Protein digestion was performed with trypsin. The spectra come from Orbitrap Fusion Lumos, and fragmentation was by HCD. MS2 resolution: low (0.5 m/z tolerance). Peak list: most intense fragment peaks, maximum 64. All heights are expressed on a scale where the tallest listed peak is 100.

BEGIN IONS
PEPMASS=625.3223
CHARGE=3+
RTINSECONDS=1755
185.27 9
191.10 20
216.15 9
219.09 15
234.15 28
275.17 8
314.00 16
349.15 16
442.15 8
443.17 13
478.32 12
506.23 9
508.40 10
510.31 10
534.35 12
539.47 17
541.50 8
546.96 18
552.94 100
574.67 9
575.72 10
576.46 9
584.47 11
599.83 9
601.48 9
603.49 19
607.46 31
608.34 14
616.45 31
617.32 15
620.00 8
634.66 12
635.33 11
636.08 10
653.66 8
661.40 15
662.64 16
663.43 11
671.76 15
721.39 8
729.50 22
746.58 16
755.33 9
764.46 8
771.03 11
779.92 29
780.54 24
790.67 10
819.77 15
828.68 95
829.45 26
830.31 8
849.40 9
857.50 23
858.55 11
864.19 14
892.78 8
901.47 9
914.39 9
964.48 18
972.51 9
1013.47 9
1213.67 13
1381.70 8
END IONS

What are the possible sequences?
  FAPTDEPEKIENDIKK	confident

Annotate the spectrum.
191.10,a2
219.09,b2
275.17,y2
508.40,b9++
552.94,y14+++
607.46,y10++
661.40,b6
671.76,y11++
729.50,y12++ or y6-NH3
746.58,y6
779.92,y13++
828.68,y14++
864.19,y15++
1213.67,y10

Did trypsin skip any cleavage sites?
2, located after K9 and K15.

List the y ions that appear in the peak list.
y2, y6, y10, y11, y13, y14 and y15.

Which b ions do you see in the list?
b2, b6 and b9.